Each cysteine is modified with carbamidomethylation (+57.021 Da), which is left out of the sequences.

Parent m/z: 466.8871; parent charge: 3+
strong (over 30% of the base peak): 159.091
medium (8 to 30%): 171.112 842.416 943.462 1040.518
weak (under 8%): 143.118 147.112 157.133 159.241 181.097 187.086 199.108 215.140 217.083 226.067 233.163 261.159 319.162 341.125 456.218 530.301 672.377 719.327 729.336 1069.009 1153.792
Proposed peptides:
1) DGWPTLCIHGDK (prob. 99%)
Modifications: only the fixed ones
Molecular formula: C61H91N17O19S
Theoretical neutral mass: 1397.6398 Da
Precursor mass error: -0.2 ppm
Intensity explained: 81%
Backbone bonds with an ion: 7 of 11
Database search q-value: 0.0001
Assignments: y1 at 147.112; y3 at 319.162; y4 at 456.218; y6 at 729.336; y7 at 842.416; y8 at 943.462; y9 at 1040.518; b3-H2O at 341.125; internal PT-CO at 171.112; internal PT-H2O at 181.097; internal PT at 199.108; internal TL at 215.140; immonium W at 159.091

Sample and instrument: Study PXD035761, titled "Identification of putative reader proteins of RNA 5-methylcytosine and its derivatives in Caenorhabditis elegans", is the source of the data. The biological material was derived from Caenorhabditis elegans. RNA pulldown study to find proteins that read 5-methylcytosine (m5C) and its oxidised derivatives (hm5C, hm5Cm, f5C) in C. elegans. Biotinylated RNA baits carrying modified cytosines in single-strand, double-strand and loop contexts were incubated with whole-worm lysates from gravid adults, with beads-only and unmodified-C baits as controls, in biological triplicate. The enzyme used for digestion was trypsin. Note that the instrument was Q Exactive. Charge deconvolution was applied to those fragments whose charge was readable.